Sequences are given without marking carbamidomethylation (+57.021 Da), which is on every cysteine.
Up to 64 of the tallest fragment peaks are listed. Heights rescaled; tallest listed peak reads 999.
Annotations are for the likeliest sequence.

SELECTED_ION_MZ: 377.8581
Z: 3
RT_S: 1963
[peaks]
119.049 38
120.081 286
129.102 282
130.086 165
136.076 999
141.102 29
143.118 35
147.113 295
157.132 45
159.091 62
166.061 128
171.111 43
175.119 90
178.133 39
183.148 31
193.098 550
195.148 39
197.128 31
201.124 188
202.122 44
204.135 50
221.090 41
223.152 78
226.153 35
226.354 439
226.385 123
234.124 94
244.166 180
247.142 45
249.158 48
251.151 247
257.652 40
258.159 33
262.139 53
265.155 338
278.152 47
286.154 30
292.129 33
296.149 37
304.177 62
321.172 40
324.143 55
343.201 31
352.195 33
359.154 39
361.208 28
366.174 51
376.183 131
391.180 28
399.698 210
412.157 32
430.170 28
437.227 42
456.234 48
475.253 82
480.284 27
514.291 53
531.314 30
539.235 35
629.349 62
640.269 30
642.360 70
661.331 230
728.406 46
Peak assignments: y1 +K (147.113) | y2 +D (262.139) | y3 +N (376.183) | y4 +V (475.253) | y5 +W (661.331) | y6²⁺ +H (399.698) | y7²⁺ +L (456.234) | b2 +GY (221.090) | y1-H2O (129.102) | y1-NH3 (130.086) | y3-NH3 (359.154) | y6-NH3²⁺ (391.180) | a2 (193.098) | internal-LH (251.151) | internal-WV-CO (258.159) | internal-WV (286.154) | internal-HW-CO (296.149) | internal-HW (324.143) | internal-LHW (437.227) | immonium Y (136.076) | immonium W (159.091)
Peptide: GYLHWVNDK (99%)
Mods: none; Molecular formula: C53H74N14O14; Calculated monoisotopic mass: 1130.5509 Da; Mass error: +1.4 ppm; Share of listed intensity explained: 53%; Bond coverage: 7 of 8; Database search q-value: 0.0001; Protein's organism: Homo sapiens

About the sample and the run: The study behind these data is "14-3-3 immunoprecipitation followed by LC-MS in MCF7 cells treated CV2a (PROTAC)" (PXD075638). Sample: Homo sapiens. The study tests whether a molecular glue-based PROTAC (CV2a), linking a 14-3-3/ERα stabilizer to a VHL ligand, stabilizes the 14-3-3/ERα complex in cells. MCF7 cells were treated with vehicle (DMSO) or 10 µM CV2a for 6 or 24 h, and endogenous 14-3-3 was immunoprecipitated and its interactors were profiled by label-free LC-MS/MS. Enzyme used for proteolysis: trypsin. The peptide ions were fragmented by HCD; the mass spectrometer was Orbitrap Exploris 480.